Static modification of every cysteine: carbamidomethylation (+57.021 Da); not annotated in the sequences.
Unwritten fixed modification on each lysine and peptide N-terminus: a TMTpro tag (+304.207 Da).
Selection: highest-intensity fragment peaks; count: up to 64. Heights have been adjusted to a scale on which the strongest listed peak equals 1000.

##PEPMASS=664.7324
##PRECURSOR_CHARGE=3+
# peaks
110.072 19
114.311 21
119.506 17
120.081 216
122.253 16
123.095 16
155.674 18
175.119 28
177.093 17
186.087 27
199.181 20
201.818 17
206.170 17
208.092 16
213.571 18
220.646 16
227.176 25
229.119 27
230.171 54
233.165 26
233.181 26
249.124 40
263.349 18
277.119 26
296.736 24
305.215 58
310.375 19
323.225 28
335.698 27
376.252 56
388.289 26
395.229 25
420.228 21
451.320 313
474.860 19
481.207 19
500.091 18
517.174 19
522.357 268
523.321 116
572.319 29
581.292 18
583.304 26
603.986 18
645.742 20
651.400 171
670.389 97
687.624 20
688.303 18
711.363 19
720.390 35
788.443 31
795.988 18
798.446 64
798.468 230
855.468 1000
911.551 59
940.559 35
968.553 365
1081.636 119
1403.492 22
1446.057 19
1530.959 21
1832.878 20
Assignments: 451.320 y1 +K, 522.357 y2 +A, 651.400 y3 +E, 798.468 y4 +F, 911.551 y5 +L, 376.252 b1 +A, 523.321 b2 +F, 670.389 b3 +F, 798.446 b4 +Q, 855.468 b5 +G, 968.553 b6 +L, 1081.636 b7 +L, 940.559 a6, 186.087 int. QG, 199.181 int. LL-28, 227.176 int. LL, 249.124 int. FE-28, 277.119 int. FE, 120.081 immonium F, 305.215 cleaved tag
Proposed sequence: AFFQGLLLFEAK
Match confidence: near certain
Could also be: -
Modifications: only the fixed ones | Formula: C85[13C]14H152N16[15N]4O22 | Precursor error: +0.6 ppm | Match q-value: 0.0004 | Taxon: Python bivittatus

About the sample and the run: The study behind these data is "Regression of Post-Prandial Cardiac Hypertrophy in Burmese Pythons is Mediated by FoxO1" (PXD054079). Sample organism: Python bivittatus. Experimental condition: material: heart ventricle tissue; mixed: pooled feeding timepoints (TMT multiplex). The protease used was trypsin. Recorded on Q Exactive HF-X. Multiply charged fragments may be listed at their singly charged m/z, since the data were charge-deconvoluted.